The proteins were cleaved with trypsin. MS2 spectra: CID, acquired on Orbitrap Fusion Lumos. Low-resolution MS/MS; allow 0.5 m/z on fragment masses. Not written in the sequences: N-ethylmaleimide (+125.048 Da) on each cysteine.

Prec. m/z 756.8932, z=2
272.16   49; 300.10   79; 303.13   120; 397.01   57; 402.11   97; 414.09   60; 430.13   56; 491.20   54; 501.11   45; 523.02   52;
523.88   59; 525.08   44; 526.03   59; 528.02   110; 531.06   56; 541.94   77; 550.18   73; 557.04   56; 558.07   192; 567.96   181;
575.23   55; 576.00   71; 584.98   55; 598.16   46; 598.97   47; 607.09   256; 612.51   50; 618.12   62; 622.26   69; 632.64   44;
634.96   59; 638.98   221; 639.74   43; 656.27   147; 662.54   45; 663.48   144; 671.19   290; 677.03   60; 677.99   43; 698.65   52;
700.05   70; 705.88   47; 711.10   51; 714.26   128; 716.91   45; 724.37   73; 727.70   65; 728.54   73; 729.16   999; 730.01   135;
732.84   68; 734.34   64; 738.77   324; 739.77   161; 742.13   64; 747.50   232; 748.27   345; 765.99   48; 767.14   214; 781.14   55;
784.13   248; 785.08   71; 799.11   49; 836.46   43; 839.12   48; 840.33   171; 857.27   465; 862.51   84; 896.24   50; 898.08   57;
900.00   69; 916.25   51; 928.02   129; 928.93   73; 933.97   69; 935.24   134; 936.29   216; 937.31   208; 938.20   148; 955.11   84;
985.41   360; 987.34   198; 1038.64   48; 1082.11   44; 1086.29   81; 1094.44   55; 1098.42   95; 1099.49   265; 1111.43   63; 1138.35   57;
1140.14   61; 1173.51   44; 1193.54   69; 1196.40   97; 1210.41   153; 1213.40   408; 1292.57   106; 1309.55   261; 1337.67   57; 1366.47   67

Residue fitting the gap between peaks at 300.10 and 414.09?
The residue matching the gap of 113.99 is asparagine (N), residue mass 114.04.

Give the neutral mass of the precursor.
It is 1511.772 Da, since (m/z − 1.00728) × 2 gives that value.

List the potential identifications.
* WLNNGAQPTEVVGK, near certain, 99%

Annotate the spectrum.
y(3) 303.13
y(4) 402.11
y(5) 531.06
y(7) 729.16
y(8) 857.27
y(10) 985.41
y(11) 1099.49
y(12) 1213.40
y(12)^2+ 607.09
b(2) 300.10
b(3) 414.09
b(4) 528.02
b(5) 584.98
b(6) 656.27
b(7) 784.13
b(10) 1111.43
b(11) 1210.41
b(12) 1309.55
b(13) 1366.47
y(8)-NH3 840.33
y(12)-NH3 1196.40
b(3)-NH3 397.01
b(5)-NH3 567.96
b(6)-NH3 638.98
b(7)-NH3 767.14
b(10)-NH3 1094.44
b(11)-NH3 1193.54
b(12)-NH3 1292.57
a(2) 272.16
a(5) 557.04
y(7) isotope 730.01
b(7) isotope 785.08